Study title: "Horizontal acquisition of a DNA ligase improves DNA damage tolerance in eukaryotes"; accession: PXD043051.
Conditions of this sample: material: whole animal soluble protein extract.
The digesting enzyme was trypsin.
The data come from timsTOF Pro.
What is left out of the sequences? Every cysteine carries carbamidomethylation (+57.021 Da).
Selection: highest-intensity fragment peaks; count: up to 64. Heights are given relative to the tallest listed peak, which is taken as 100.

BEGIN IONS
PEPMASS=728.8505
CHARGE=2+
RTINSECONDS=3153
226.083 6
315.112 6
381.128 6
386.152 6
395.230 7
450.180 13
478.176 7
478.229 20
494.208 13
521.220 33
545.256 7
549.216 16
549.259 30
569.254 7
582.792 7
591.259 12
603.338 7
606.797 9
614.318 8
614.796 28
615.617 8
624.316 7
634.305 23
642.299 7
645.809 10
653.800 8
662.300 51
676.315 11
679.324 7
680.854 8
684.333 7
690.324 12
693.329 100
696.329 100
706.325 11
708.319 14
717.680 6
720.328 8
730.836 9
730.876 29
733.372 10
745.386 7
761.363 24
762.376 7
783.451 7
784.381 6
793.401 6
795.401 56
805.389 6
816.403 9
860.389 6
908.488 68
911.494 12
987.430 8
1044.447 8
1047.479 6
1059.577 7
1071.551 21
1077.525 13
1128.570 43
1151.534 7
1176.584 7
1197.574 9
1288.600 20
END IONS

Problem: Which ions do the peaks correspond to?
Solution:
y4	478.229
y5 +A	549.259
y6 +F	696.329
y7 +V	795.401
y8 +L	908.488
y9 +Y	1071.551
y10 +G	1128.570
y11 +C	1288.600
y12++ +P	693.329
b4	386.152
b5 +Y	549.216
b6 +L	662.300
b7 +V	761.363
y12-H2O++	684.333
a5	521.220
a6	634.305
a7	733.372
p-NH3++	720.328
internal PCG	315.112
internal PCGY	478.176
internal CGYL	494.208
internal PCGYL	591.259

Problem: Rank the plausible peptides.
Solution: APCGYLVFASESR [99%]

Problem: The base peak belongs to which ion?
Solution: m/z 696.329, ion y6, the last 6 residues (FASESR), charge 1+.

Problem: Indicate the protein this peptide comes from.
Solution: Protein polybromo-1 (EDS130_LOCUS11546, A0A814C677, Adineta ricciae), residues 1400 to 1412 (shared; other genes: 9).